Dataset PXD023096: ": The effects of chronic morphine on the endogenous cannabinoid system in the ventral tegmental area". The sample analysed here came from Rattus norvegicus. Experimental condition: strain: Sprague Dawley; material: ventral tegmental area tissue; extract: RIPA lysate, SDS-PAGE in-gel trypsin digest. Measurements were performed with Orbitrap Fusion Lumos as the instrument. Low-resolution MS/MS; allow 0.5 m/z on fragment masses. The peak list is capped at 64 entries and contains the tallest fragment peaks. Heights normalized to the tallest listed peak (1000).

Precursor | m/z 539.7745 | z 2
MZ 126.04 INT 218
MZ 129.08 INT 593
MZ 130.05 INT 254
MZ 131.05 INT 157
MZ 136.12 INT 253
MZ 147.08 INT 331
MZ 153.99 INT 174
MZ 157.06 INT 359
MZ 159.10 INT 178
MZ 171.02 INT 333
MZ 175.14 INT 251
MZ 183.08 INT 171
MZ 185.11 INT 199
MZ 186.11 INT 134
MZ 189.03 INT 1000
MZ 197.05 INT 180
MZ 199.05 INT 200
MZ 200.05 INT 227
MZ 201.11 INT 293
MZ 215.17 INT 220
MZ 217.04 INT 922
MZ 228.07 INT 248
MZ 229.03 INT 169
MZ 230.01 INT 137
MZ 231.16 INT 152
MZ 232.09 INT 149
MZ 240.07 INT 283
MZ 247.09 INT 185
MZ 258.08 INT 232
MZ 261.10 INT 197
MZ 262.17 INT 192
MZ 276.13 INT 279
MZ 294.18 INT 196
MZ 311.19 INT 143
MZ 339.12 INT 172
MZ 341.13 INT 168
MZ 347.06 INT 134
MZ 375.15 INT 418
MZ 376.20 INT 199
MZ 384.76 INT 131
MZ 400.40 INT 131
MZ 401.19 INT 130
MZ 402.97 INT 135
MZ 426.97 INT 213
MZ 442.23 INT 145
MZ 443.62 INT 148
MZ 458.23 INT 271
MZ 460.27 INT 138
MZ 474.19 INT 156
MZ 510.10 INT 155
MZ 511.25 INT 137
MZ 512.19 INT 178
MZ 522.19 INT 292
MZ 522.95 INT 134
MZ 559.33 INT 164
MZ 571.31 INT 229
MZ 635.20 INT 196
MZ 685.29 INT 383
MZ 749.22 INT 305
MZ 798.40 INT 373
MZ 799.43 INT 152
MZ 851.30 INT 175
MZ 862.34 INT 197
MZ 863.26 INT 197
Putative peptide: SELNLM(ox)VEK
Assignment confidence: 99%
Mods: oxidation on M6; Monoisotopic mass: 1077.5376 Da; Precursor error: -2.9 ppm; Share of listed intensity explained: 33%; Bond coverage: 7 of 8; Protein: Microtubule-actin cross-linking factor 1 (Macf1, D3ZHV2); Taxon: Rattus norvegicus; Measured neutral mass: 1077.534 Da; Order taken from the database: S1-E2
Marked peaks:
MZ 126.04 INT 218 [?]
MZ 129.08 INT 593 [y1-H2O]
MZ 130.05 INT 254 [?]
MZ 131.05 INT 157 [?]
MZ 136.12 INT 253 [?]
MZ 147.08 INT 331 [y1]
MZ 153.99 INT 174 [?]
MZ 157.06 INT 359 [?]
MZ 159.10 INT 178 [?]
MZ 171.02 INT 333 [?]
MZ 175.14 INT 251 [?]
MZ 183.08 INT 171 [?]
MZ 185.11 INT 199 [?]
MZ 186.11 INT 134 [?]
MZ 189.03 INT 1000 [a2]
MZ 197.05 INT 180 [?]
MZ 199.05 INT 200 [b2-H2O]
MZ 200.05 INT 227 [?]
MZ 201.11 INT 293 [?]
MZ 215.17 INT 220 [?]
MZ 217.04 INT 922 [b2]
MZ 228.07 INT 248 [?]
MZ 229.03 INT 169 [?]
MZ 230.01 INT 137 [?]
MZ 231.16 INT 152 [?]
MZ 232.09 INT 149 [?]
MZ 240.07 INT 283 [?]
MZ 247.09 INT 185 [?]
MZ 258.08 INT 232 [y2-H2O]
MZ 261.10 INT 197 [?]
MZ 262.17 INT 192 [?]
MZ 276.13 INT 279 [y2]
MZ 294.18 INT 196 [?]
MZ 311.19 INT 143 [?]
MZ 339.12 INT 172 [?]
MZ 341.13 INT 168 [?]
MZ 347.06 INT 134 [?]
MZ 375.15 INT 418 [y3]
MZ 376.20 INT 199 [?]
MZ 384.76 INT 131 [?]
MZ 400.40 INT 131 [?]
MZ 401.19 INT 130 [?]
MZ 402.97 INT 135 [?]
MZ 426.97 INT 213 [?]
MZ 442.23 INT 145 [?]
MZ 443.62 INT 148 [?]
MZ 458.23 INT 271 [?]
MZ 460.27 INT 138 [?]
MZ 474.19 INT 156 [?]
MZ 510.10 INT 155 [?]
MZ 511.25 INT 137 [?]
MZ 512.19 INT 178 [?]
MZ 522.19 INT 292 [y4]
MZ 522.95 INT 134 [?]
MZ 559.33 INT 164 [?]
MZ 571.31 INT 229 [?]
MZ 635.20 INT 196 [y5]
MZ 685.29 INT 383 [?]
MZ 749.22 INT 305 [y6]
MZ 798.40 INT 373 [?]
MZ 799.43 INT 152 [?]
MZ 851.30 INT 175 [?]
MZ 862.34 INT 197 [y7]
MZ 863.26 INT 197 [?]